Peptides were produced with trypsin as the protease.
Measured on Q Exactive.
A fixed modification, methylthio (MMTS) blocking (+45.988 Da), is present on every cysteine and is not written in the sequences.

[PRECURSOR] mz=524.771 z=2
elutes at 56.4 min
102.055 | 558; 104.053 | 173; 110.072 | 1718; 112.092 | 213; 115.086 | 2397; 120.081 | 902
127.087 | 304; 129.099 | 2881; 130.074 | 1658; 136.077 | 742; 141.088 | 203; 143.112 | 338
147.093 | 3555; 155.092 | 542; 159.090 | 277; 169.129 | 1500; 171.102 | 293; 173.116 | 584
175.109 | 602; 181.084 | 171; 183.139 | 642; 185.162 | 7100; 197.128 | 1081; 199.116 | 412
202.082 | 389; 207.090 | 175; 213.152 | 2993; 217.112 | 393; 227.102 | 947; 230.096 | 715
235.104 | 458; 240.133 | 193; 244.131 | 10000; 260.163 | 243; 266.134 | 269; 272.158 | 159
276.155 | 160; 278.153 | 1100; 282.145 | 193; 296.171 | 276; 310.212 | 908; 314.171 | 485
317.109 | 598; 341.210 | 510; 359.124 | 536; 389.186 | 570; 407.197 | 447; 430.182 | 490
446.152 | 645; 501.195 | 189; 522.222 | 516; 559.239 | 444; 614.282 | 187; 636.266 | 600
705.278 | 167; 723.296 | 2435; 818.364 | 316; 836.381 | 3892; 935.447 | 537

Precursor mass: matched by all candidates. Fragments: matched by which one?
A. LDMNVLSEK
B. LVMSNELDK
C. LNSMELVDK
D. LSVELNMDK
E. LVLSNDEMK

Option E: LVLSNDEMK. In terms of matched b and y ions, the counts are 2 for A, 2 for B, 1 for C, 1 for D and 7 for E.

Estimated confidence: high, 99%
Annotation: y2 = 278.153, y3 = 407.197, y4 = 522.222, y5 = 636.266, y6 = 723.296, y7 = 836.381, y8 = 935.447, y3-18 = 389.186, y7-18 = 818.364, internal SND = 317.109, internal SNDE = 446.152, Imm-E = 102.055, Imm-M = 104.053